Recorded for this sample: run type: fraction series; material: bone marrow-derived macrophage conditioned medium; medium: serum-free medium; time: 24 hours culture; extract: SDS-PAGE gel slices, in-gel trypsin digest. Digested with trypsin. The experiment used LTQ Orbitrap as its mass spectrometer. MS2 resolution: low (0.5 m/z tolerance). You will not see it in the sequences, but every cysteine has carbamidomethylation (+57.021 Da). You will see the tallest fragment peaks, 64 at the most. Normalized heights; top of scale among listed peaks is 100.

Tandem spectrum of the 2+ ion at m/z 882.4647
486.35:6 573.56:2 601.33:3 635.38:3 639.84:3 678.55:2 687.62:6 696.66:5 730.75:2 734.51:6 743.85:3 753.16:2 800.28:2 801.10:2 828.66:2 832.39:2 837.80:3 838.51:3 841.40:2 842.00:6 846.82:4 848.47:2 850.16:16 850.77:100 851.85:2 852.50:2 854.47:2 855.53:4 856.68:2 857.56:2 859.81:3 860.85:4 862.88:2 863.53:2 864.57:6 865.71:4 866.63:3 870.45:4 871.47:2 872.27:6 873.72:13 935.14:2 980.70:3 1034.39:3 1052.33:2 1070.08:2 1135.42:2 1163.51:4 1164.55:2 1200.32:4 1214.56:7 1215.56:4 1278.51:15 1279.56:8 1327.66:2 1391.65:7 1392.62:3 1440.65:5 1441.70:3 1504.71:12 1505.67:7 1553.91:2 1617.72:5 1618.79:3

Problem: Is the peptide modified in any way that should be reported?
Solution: Yes, it bears oxidation on M3.

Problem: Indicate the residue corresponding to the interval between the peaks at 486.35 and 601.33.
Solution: The spacing comes out at 114.98. That corresponds to aspartate (D), residue mass 115.03.

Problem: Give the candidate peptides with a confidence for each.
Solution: RTM(+15.99)TEVGGSVEDLILK
Chance of being right: 0.99

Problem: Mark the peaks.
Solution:
486.35: y4
601.33: y5
635.38: b5
848.47: b8
873.72: precursor-H2O++
1034.39: b10
1163.51: b11
1164.55: b11 iso1
1278.51: b12
1279.56: b12 iso1
1391.65: b13
1392.62: b13 iso1
1504.71: b14
1505.67: b14 iso1
1617.72: b15
1618.79: b15 iso1

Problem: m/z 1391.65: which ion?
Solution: Peak m/z 1391.65 -> b13: the first 13 residues (RTMTEVGGSVEDL), charge 1+.

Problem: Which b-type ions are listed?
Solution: b5, b8, b10, b11, b12, b13, b14 and b15.

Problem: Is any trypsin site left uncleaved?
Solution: The missed-cleavage count is 1, with no cut after R1.